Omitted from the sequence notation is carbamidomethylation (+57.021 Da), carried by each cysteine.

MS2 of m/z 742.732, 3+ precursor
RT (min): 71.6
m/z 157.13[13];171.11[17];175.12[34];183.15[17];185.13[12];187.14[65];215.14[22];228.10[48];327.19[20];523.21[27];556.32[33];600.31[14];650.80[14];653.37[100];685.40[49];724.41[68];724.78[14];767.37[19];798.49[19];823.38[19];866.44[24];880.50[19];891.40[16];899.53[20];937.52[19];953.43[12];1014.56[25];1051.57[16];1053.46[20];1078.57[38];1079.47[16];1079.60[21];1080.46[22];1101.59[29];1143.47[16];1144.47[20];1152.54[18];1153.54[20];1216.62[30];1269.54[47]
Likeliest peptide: LPILGGGGGAGGGGGPGGGGVAPPAVNR [90%]
Modifications: none; Calculated monoisotopic mass: 2225.1665 Da; Matched intensity: 34%; Bonds covered: 8 of 27; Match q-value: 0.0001; From protein: Cation-transporting P-type ATPase N-terminal domain-containing protein (CHLRE_04g217954v5, A0A2K3DTK4); Location: 1890-1917; Taxon: Chlamydomonas reinhardtii
Fragment assignments:
175.12: y1
183.15: a2
327.19: y6^2+
556.32: y5
653.37: y6
724.41: y7
880.50: y9
937.52: y10
1051.57: y12
1078.57: b15

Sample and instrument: The specimen is from Chlamydomonas reinhardtii. Peptides were generated by digestion with trypsin. Data acquired on Orbitrap Exploris 480.